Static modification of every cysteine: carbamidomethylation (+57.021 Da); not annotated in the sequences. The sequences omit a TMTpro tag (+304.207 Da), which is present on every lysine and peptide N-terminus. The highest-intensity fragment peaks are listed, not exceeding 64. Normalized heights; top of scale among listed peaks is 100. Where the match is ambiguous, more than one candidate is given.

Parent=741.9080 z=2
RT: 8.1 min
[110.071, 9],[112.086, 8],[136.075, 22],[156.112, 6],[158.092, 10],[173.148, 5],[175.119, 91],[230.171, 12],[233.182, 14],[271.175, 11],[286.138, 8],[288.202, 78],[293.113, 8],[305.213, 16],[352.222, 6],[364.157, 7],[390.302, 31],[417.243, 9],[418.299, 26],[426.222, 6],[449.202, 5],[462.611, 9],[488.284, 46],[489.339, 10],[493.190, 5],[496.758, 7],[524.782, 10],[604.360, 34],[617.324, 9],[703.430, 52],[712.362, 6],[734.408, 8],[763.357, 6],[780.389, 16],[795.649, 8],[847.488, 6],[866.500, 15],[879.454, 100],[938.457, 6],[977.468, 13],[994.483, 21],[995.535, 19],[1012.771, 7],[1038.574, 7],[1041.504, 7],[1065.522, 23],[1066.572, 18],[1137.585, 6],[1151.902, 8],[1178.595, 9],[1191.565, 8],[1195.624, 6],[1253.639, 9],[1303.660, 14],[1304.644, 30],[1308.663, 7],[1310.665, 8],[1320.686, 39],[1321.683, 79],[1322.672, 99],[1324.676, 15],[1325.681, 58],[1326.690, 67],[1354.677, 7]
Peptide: LADVYQ(deam)AELR
Confidence in the match: 99%
Modified residues: deamidation on Q6
Monoisotopic mass: 1481.8050 Da
Cleavages seen: 9 of 9
Source protein: Glial fibrillary acidic protein (GFAP, P14136)
Position in protein: 112-121
Precursor neutral mass: 1481.801 Da
Order not fixed by the main ion series: none
Assignments: y1 175.119; y2 288.202; y3 417.243; y4 488.284; y5 617.324; y6 780.389; y7 879.454; y8 994.483; y9 1065.522; b1 418.299; b2 489.339; b3 604.360; b4 703.430; b5 866.500; b6 995.535; b7 1066.572; b8 1195.624; y1-NH3 158.092; y2-NH3 271.175; y6-NH3 763.357; y8-NH3 977.468; b8-NH3 1178.595; a1 390.302; a7 1038.574; ADV internal 286.138; YQ(deam) internal 293.113; ADVY internal 449.202; YQ(deam)AE internal 493.190; imm R-NH3 112.086; imm Y 136.075; whole tag 305.213

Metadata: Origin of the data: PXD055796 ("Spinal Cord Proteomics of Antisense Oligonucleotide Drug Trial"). The specimen is from Homo sapiens. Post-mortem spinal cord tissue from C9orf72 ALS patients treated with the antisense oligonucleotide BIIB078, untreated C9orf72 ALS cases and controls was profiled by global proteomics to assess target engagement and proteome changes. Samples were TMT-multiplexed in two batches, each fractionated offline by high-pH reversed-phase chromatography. Conditions of this sample: run type: fraction series; material: spinal cord tissue; extract: high-pH reversed-phase peptide fraction; fraction: 56. The peptides come from proteins digested with trypsin. Instrument = Orbitrap Astral; fragmentation = HCD.